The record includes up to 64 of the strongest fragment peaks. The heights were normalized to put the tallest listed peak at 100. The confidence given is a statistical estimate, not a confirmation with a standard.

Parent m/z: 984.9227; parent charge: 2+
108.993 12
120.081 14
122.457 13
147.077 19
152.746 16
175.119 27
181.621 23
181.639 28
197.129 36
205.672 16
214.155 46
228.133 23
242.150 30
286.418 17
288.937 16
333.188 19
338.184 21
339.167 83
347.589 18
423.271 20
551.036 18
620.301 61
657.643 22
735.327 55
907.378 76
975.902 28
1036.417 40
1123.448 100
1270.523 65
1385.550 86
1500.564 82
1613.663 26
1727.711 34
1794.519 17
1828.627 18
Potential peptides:
1. QLNLDDFSEGDDSAESAR	99%
Mods: none
Formula: C79H121N23O36
Calculated monoisotopic mass: 1967.8345 Da
Error: -1.8 ppm
Matched intensity: 72%
Cleavages seen: 12 of 17
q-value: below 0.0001
Stretches of unproven order: Q1-L2, G10-D11, S13-E15, S16-A17
What each peak is:
1123.448,y11
1385.550,y13
339.167,b3-NH3
1500.564,y14
907.378,y9
1270.523,y12
620.301,y6
735.327,y7
214.155,a2
1036.417,y10
1727.711,y16
242.150,b2
175.119,y1
1613.663,y15
228.133,LN internal
338.184,b3-H2O
333.188,y3
120.081,immonium F

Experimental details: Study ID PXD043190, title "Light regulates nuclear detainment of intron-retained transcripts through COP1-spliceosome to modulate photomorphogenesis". Sample origin: Arabidopsis thaliana. Experimental condition: genotype: DCS1 overexpression (YFP tag); treatment: immunoprecipitation bait DCS1 (YFP tag). Proteolytic enzyme: trypsin. Mass spectrometer: Orbitrap Fusion. Fragmentation method: HCD.